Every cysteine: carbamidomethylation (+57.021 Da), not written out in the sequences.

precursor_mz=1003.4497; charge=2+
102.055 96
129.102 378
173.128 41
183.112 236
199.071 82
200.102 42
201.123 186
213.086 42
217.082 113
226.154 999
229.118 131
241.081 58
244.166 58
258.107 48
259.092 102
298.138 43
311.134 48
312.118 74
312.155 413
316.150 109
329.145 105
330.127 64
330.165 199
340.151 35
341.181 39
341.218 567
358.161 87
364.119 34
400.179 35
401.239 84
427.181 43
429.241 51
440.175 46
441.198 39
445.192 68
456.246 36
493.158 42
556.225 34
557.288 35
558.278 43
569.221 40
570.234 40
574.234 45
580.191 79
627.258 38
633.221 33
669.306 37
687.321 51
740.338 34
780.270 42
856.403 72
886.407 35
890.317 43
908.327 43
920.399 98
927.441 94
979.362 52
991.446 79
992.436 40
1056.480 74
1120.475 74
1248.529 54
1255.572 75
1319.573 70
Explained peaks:
* 226.15 = y2-H2O
* 341.22 = y3
* 312.16 = b3-H2O
* 183.11 = b2-H2O
* 330.17 = b3
* 201.12 = b2
* 316.15 = SEV internal
* 329.15 = EAQ internal
* 920.40 = y8
* 102.06 = imm(E)
* 927.44 = y9-CH4SO
* 358.16 = EVE internal
* 401.24 = a4
* 991.45 = y9
* 1255.57 = y12-CH4SO
* 312.12 = EEA-H2O internal
* 1120.48 = y10
* 1056.48 = y10-CH4SO
* 856.40 = y8-CH4SO
* 1319.57 = y12
* 445.19 = SEVE internal
* 330.13 = EEA internal
* 244.17 = y2
* 1248.53 = y11
* 687.32 = b6
* 429.24 = b4
* 311.13 = EAQ-H2O internal
* 558.28 = b5
* 298.14 = SEV-H2O internal
* 493.16 = M(+15.99)ETD internal
* 173.13 = a2
* 341.18 = DPK internal
* 669.31 = b6-H2O
* 456.25 = y4
* 340.15 = EVE-H2O internal
* 557.29 = y5
* 400.18 = AQEA internal
* 886.41 = b8
* 740.34 = b7-H2O
* 364.12 = SM(+15.99)E internal
Suggested sequence: LSEVEEAQEASM(+15.99)ETDPKP
Confidence in the match: firm
PTMs: oxidation on M12; Elemental formula: C82H132N20O36S; Precursor error: +0.7 ppm; Matched intensity: 74%; Cleavages seen: 13 of 17

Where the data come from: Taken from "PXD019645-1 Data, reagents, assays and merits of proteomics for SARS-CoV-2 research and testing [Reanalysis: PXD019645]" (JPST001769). Enzyme used for proteolysis: trypsin. The peptides were measured on Orbitrap Fusion Lumos.